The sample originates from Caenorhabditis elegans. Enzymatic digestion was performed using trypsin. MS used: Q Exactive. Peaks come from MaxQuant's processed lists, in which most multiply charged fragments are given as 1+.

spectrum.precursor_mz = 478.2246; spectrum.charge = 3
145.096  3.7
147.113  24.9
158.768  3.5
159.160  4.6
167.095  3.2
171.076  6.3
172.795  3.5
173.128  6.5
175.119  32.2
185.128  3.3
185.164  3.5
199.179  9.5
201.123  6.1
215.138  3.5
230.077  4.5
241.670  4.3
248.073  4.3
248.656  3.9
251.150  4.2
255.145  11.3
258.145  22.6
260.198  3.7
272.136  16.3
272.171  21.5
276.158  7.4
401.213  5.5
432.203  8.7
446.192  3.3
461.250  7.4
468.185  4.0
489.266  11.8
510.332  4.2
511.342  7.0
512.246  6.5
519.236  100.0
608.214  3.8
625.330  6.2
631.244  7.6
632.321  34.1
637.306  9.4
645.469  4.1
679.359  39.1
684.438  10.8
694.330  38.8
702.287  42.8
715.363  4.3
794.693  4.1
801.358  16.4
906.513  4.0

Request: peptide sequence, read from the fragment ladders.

A neutral mass of 1431.652 Da follows from the precursor at m/z 478.2246 with charge 3+.

The y ladder begins at 19.018 (water plus a proton) and is read from the C-terminus:
y1 175.119: +156.101 = R
y2 272.171: +97.052 = P
y3 432.203: +160.032 = C(+57.02)
y4 519.236: +87.033 = S
y5 632.321: +113.085 = L/I
The whole peptide (MH+) lies 800.34 above the last y ion, matching a gap that this step does not resolve

Beginning at a proton (1.007), read the b ions from the N-terminus:
b2 230.077: +229.070 = a gap that may be D + N (this step gives no order)
b4 468.185: +238.108 = a gap that may be H + T (this step gives no order)
b5 631.244: +163.059 = Y
b6 702.287: +71.043 = A
b7 801.358: +99.071 = V

The steps fix {229.070}{238.108}YAVLSC(cam)PR, where a mass stands for residues that they leave open. L = Leu or Ile.

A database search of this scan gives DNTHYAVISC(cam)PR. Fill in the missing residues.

229.070: DN, 229.070 by calculation
238.108: TH, 238.107 by calculation
The whole peptide comes to 1431.656 Da, against 1431.652 measured.

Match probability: 99%
Peak assignments: y1+ at 175.12, y2+ at 272.17, y3+ at 432.20, y4+ at 519.24, y5+ at 632.32, b2+ at 230.08, b4+ at 468.19, b5+ at 631.24, b6+ at 702.29, b7+ at 801.36, y2-NH3+ at 255.15, internal IS-CO at 173.13, internal IS at 201.12